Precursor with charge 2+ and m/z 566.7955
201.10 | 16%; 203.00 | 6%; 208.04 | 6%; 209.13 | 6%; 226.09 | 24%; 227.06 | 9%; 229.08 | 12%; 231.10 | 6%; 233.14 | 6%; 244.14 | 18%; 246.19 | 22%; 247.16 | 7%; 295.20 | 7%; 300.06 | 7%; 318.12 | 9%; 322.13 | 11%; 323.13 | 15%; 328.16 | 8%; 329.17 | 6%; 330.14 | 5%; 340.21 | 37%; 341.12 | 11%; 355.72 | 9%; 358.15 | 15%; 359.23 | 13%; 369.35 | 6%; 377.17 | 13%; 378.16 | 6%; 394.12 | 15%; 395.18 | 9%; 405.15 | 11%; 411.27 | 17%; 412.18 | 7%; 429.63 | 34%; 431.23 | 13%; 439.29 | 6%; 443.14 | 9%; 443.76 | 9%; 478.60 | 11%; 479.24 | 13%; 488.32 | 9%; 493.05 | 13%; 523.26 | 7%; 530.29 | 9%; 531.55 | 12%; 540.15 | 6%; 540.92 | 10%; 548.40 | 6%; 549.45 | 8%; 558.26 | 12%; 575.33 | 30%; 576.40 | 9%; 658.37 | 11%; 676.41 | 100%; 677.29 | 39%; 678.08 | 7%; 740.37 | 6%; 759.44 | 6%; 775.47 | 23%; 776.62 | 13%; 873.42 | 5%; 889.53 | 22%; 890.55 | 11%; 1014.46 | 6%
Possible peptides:
#1 ENNVTSEIVK: 99%
Elemental formula: C47H81N13O19
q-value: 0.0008
Neutral mass: 1131.576 Da
Order not fixed by the main ion series: E1-N2, V9-K10
Labelled peaks: 246.19 = y2, 359.23 = y3, 488.32 = y4, 575.33 = y5, 676.41 = y6, 775.47 = y7, 889.53 = y8, 244.14 = b2, 358.15 = b3, 658.37 = y6-H2O, 226.09 = b2-H2O, 340.21 = b3-H2O, 439.29 = b4-H2O, 530.29 = a5, 576.40 = y5 isotope, 677.29 = y6 isotope, 776.62 = y7 isotope, 890.55 = y8 isotope

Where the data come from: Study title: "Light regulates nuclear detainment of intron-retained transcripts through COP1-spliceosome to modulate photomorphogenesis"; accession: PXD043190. organism=Arabidopsis thaliana. Sample conditions: genotype: DCS6 overexpression (YFP tag); treatment: immunoprecipitation bait DCS6 (YFP tag). Protease for the digest: trypsin. The instrument in this experiment was Orbitrap Fusion; ions were fragmented by HCD. MS2 resolution: low (0.5 m/z tolerance).